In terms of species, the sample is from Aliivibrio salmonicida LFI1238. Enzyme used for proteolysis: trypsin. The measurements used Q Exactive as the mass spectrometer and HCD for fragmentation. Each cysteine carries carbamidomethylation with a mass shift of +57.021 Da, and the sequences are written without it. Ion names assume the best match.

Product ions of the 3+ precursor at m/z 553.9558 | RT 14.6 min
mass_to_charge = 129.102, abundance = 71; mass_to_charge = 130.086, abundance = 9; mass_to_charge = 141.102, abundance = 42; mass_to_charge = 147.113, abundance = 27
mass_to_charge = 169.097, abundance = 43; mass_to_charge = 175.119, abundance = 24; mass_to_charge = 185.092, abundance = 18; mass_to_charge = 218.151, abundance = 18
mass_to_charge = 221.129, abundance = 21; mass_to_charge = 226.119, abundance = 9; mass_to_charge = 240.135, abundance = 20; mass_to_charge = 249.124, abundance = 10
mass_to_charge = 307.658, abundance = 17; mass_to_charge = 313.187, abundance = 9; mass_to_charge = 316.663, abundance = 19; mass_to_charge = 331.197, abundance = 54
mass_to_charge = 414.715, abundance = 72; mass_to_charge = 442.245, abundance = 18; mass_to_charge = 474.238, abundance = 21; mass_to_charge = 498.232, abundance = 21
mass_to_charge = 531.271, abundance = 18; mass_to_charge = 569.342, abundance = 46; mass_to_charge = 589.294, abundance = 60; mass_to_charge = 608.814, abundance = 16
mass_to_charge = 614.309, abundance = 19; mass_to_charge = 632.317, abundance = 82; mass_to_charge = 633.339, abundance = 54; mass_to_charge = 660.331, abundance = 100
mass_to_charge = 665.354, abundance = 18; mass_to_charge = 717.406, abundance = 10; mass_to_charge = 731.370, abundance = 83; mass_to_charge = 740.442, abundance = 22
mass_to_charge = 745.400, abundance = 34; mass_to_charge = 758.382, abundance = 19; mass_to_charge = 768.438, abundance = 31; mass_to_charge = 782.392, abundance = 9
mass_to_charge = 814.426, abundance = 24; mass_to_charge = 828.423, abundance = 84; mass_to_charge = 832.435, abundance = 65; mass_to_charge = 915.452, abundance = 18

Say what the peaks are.
y1 +K at 147.113; y3 +PS at 331.197; y6 +GSN at 589.294; y7 +A at 660.331; y8 +A at 731.370; y9 +P at 828.423; y9^2+ at 414.715; y10 +S at 915.452; b4 at 531.271; b5 +T at 632.317; b5^2+ at 316.663; b6 +L at 745.400; b7 +S at 832.435; y1-18 at 129.102; y1-17 at 130.086; y3-18 at 313.187; b5-18 at 614.309; b5-18^2+ at 307.658; b7-64 at 768.438; b7-18 at 814.426; a6 at 717.406; int PA-28 at 141.102; int PA at 169.097; int SP at 185.092; int PAA at 240.135; int PAAGSN at 498.232

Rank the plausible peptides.
M(+15.99)RLNTLSPAAGSNPSK
Probability: 0.99

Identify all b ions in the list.
b4, b5, b6 and b7.

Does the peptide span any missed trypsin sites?
Missed cleavages: 1; C-terminal to R2.